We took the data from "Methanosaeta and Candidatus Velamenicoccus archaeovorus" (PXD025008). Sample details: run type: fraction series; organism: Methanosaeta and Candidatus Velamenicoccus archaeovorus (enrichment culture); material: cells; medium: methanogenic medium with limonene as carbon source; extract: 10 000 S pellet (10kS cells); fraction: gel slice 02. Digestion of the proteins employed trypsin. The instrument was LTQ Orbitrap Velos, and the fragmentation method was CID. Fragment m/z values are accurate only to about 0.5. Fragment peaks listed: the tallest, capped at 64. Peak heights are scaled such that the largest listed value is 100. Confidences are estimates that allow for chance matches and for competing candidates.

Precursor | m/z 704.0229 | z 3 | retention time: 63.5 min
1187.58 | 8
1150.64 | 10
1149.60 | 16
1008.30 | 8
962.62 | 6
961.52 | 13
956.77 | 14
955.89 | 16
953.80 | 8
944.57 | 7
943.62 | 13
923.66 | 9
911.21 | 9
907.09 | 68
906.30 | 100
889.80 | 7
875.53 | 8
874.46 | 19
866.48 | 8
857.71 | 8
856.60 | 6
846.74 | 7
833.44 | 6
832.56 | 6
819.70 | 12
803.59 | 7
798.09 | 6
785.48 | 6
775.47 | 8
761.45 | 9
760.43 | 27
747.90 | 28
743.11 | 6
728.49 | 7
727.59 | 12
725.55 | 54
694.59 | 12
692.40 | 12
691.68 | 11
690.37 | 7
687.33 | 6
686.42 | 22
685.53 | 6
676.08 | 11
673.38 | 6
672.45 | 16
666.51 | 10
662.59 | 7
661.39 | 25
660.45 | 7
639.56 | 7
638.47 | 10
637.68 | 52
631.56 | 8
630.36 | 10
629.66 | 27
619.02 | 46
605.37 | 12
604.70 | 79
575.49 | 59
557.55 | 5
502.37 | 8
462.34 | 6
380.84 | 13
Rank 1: YALEAINVSPEYPM[Oxidation]LIDR - 90%
Mods: oxidation on M14
Molecular formula: C95H148N22O30S
Monoisotopic mass: 2109.0452 Da
Precursor mass error: +0.8 ppm
Precursor neutral mass: 2109.047 Da
Stretches of unproven order: Y1-I6, P10-E11, P13-M14, D17-R18
Annotated peaks: 380.84: y6^2, 462.34: y7^2, 575.49: y9^2, 619.02: y10^2, 661.39: b6, 676.08: b12^2, 725.55: y12^2, 760.43: y6, 761.45: y6 13C, 775.47: b7, 798.09: b14^2, 874.46: b8, 875.53: b8 13C, 911.21: b16^2, 961.52: b9, 962.62: b9 13C, 1149.60: y9, 1150.64: y9 13C, 1187.58: b11